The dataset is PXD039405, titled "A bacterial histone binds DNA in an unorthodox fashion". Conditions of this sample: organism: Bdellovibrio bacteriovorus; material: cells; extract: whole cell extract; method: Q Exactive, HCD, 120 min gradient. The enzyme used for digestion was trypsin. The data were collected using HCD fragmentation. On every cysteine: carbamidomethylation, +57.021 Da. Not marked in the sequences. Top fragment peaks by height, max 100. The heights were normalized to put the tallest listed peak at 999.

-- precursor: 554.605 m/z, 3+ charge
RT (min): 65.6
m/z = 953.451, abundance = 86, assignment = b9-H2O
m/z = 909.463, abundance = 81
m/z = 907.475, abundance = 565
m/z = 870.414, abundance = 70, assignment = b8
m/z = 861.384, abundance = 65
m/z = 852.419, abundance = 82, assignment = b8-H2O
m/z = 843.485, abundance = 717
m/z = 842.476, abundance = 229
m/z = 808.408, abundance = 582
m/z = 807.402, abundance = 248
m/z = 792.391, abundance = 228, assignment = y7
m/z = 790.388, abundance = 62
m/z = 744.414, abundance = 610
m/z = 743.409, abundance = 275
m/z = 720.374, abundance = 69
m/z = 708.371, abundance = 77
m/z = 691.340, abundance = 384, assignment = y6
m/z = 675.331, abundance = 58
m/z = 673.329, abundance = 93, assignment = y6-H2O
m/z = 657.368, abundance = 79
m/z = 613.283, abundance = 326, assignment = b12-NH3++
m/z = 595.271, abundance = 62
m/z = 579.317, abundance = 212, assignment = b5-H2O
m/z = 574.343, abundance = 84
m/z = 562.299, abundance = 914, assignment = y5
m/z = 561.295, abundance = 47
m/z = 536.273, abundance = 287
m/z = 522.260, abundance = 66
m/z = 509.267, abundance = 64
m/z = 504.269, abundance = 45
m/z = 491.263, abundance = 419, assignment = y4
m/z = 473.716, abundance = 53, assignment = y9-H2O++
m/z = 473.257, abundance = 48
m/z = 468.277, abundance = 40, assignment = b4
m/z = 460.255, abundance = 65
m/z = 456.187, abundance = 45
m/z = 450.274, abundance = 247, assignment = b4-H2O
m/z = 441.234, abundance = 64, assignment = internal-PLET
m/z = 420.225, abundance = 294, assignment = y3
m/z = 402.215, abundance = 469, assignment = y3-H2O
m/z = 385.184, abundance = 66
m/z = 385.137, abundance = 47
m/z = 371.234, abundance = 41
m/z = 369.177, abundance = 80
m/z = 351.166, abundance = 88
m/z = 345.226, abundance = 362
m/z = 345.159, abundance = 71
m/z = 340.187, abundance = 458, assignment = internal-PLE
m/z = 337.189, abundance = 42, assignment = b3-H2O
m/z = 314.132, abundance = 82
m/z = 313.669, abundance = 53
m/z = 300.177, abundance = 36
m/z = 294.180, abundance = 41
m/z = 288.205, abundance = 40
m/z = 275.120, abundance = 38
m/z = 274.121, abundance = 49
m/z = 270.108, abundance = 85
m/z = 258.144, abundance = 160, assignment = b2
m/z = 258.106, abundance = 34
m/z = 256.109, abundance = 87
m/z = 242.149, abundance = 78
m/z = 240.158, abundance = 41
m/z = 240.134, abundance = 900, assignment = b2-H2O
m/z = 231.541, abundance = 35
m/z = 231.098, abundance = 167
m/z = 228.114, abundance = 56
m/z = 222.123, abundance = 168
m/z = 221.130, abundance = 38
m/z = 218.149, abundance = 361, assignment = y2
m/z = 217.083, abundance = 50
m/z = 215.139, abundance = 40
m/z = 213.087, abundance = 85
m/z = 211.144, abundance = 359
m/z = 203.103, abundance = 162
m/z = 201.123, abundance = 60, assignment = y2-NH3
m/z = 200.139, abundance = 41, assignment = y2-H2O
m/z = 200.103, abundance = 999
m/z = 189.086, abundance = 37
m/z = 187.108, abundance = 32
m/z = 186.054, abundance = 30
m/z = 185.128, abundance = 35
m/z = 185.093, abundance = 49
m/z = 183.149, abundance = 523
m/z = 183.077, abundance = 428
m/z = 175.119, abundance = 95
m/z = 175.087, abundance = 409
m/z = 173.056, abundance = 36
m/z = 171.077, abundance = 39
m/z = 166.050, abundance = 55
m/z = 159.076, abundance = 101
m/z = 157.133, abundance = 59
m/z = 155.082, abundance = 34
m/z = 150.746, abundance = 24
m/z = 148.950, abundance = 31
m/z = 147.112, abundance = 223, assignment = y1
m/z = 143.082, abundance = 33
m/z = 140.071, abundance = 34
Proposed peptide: EKPLETGDTEAAW(ox)AK
Assignment confidence: 90%
Modifications: oxidation on W13; Molecular formula: C72H112N18O27; Monoisotopic mass: 1660.7944 Da; Matched intensity: 38%; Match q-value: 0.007; Taxon: Bdellovibrio bacteriovorus; Observed mass: 1660.793 Da